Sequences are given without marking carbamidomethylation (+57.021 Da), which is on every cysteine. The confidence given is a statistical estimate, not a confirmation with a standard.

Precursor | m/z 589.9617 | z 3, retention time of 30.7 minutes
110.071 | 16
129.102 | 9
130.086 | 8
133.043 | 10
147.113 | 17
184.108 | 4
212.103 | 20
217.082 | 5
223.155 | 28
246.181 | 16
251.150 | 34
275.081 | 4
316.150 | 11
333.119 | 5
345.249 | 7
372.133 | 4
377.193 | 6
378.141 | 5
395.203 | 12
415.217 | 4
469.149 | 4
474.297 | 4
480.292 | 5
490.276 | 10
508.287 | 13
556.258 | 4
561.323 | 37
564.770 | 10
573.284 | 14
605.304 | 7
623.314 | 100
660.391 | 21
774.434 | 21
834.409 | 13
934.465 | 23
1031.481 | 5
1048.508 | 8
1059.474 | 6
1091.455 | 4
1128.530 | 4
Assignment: HIGSIDPNCNVSEVVK
Confidence: 0.99
Alternative assignments: none found
Intensity explained: 95%; Bonds covered: 12 of 15; Organism: Homo sapiens; Precursor neutral mass: 1766.863 Da
Interpreted peaks: 110.071 -> Imm-H | 129.102 -> y1-H2O | 130.086 -> y1-NH3 | 133.043 -> Imm-C(cam) | 147.113 -> y1 | 184.108 -> int. PN-CO | 212.103 -> int. PN | 217.082 -> int. SE | 223.155 -> a2 | 246.181 -> y2 | 251.150 -> b2 | 275.081 -> int. NC | 316.150 -> int. SID | 345.249 -> y3 | 372.133 -> int. PNC | 377.193 -> b4-H2O | 395.203 -> b4 | 415.217 -> int. VSEV | 480.292 -> a5 | 490.276 -> b5-H2O | 508.287 -> b5 | 561.323 -> y5 | 564.770 -> y10-NH3(2+) | 573.284 -> y10(2+) | 605.304 -> b6-H2O | 623.314 -> b6 | 660.391 -> y6 | 774.434 -> y7 | 834.409 -> b8 | 934.465 -> y8 | 1031.481 -> y9-NH3 | 1048.508 -> y9 | 1091.455 -> b10-NH3 | 1128.530 -> y10-NH3

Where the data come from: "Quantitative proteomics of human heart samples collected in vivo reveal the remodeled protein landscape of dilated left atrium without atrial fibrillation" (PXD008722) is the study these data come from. The sample under study is from Homo sapiens. Sample details: material: right atrium biopsy; clinical group: mitral valve regurgitation; fraction: 7. Protease: trypsin. Setup: Q Exactive, HCD.